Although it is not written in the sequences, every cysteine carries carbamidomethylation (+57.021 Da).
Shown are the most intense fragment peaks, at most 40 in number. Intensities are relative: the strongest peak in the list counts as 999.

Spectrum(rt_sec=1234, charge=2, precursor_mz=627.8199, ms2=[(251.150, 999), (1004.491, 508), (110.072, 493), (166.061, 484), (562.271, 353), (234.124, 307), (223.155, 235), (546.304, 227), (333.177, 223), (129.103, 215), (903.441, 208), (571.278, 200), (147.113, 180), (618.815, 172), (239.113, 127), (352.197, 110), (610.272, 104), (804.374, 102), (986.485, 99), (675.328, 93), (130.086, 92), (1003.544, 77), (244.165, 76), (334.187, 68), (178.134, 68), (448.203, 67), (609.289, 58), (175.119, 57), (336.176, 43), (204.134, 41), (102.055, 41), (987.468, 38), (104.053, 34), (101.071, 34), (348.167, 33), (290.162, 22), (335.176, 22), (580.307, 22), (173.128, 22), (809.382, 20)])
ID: IHTVELNDGEK - firm
Modified residues: none
Cleavages seen: 8 of 10
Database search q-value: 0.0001
From protein: Malate dehydrogenase (mdh, Q6ZZC6)
Protein positions: 285-295
Protein's organism: Myxococcus xanthus
Stretches of unproven order: L6-N7, G9-E10
Annotated peaks:
m/z 147.11: y1+
m/z 333.18: y3+
m/z 448.20: y4+
m/z 675.33: y6+
m/z 804.37: y7+
m/z 903.44: y8+
m/z 1004.49: y9+
m/z 571.28: y10++
m/z 251.15: b2+
m/z 352.20: b3+
m/z 580.31: b5+
m/z 129.10: y1-H2O+
m/z 130.09: y1-NH3+
m/z 986.49: y9-H2O+
m/z 987.47: y9-NH3+
m/z 562.27: y10-H2O++
m/z 334.19: b3-H2O+
m/z 223.16: a2+
m/z 618.82: precursor-H2O++
m/z 239.11: int. HT
m/z 102.06: E immonium
m/z 110.07: H immonium

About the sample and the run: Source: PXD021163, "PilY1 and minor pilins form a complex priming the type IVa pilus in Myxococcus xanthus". Species: Myxococcus xanthus DK 1622. Proteolysis was carried out with trypsin. Which instrument? Q Exactive.